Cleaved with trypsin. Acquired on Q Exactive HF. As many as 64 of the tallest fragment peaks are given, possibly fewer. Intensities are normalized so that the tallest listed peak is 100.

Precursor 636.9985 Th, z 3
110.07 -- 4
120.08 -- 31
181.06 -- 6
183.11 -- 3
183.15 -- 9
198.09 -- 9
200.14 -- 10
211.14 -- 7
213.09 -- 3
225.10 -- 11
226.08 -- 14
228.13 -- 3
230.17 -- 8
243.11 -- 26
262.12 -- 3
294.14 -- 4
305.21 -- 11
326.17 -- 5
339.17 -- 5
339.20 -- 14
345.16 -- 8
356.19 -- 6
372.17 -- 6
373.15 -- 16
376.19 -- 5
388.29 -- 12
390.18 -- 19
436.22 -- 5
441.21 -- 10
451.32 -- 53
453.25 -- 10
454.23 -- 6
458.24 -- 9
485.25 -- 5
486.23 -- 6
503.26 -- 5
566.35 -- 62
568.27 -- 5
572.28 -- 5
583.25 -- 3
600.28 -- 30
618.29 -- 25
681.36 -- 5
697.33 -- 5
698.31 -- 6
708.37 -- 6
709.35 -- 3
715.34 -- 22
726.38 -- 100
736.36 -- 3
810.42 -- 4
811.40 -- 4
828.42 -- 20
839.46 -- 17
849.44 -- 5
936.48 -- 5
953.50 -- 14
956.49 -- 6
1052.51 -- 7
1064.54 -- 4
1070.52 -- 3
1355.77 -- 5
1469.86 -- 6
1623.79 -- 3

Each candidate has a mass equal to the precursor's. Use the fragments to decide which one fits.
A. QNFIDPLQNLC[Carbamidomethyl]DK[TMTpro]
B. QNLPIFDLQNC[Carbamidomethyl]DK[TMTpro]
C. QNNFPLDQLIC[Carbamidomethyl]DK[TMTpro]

A, namely QNFIDPLQNLC[Carbamidomethyl]DK[TMTpro]. Matched b and y ion counts: 13 for A, 7 for B and 6 for C.

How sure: 99%
Annotation:
* 726.38 = y3
* 566.35 = y2
* 451.32 = y1
* 120.08 = immonium F
* 600.28 = b5-H2O
* 243.11 = b2
* 618.29 = b5
* 715.34 = b6
* 828.42 = b7
* 390.18 = b3
* 839.46 = y4
* 373.15 = b3-NH3
* 953.50 = y5
* 339.20 = int. PLQ
* 226.08 = b2-NH3
* 305.21 = intact tag
* 225.10 = b2-H2O
* 200.14 = int. NL-CO
* 453.25 = int. PLQN
* 183.15 = int. PL-CO
* 211.14 = int. PL
* 1052.51 = b9-H2O
* 372.17 = b3-H2O
* 356.19 = int. LQN
* 486.23 = b4-NH3
* 708.37 = y3-H2O
* 698.31 = b6-NH3
* 956.49 = b8
* 454.23 = int. DPLQ
* 326.17 = int. IDP
* 936.48 = y5-NH3
* 503.26 = b4
* 697.33 = b6-H2O
* 376.19 = int. FID
* 485.25 = b4-H2O
* 1064.54 = y6-NH3
* 810.42 = b7-H2O
* 811.40 = b7-NH3
* 213.09 = int. DP
* 228.13 = int. NL
* 1070.52 = b9
* 262.12 = int. NF
* 709.35 = y3-NH3